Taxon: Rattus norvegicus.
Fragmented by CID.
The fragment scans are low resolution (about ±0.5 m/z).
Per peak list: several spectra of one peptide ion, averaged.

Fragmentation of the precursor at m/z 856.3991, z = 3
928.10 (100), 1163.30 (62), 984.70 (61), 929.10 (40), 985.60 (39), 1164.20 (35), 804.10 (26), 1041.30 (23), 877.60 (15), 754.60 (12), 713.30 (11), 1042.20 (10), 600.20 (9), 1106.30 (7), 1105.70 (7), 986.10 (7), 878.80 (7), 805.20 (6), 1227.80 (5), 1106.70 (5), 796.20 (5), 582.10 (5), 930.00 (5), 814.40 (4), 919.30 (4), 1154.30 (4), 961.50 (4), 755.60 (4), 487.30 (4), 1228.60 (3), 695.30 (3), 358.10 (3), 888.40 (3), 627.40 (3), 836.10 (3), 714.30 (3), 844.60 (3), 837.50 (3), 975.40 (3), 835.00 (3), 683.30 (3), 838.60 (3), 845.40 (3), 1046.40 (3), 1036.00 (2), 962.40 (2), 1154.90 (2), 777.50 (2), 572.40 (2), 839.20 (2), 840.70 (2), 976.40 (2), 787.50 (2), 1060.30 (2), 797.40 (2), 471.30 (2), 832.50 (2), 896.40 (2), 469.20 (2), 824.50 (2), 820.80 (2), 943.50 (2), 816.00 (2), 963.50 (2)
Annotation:
mz,ion
627.40,y_5
888.40,y_7 +TC[+57.0215]
1046.40,y_9 +SA
754.60,y_13 2+
804.10,y_14 2+ +V
877.60,y_15 2+ +F
928.10,y_16 2+ +T
984.70,y_17 2+ +I
1041.30,y_18 2+ +L
1105.70,y_19 2+ +E
1163.30,y_20 2+ +D
358.10,b_3 +IED
600.20,b_5 +EL
713.30,b_6 +I
814.40,b_7 +T
961.50,b_8 +F
695.30,b_6-H2O
714.30,b_6 13C
962.40,b_8 13C
First choice: IEDELITFVC[+57.0215]ETASATC[+57.0215]PM[+15.9949]VHK [0.99]
Molecular formula: C109H175N27O38S3
Backbone bonds with an ion: 11 of 21
Order not shown by the fragments: I1-E2, C10-A13, S14-A15, T16-C17, P18-K22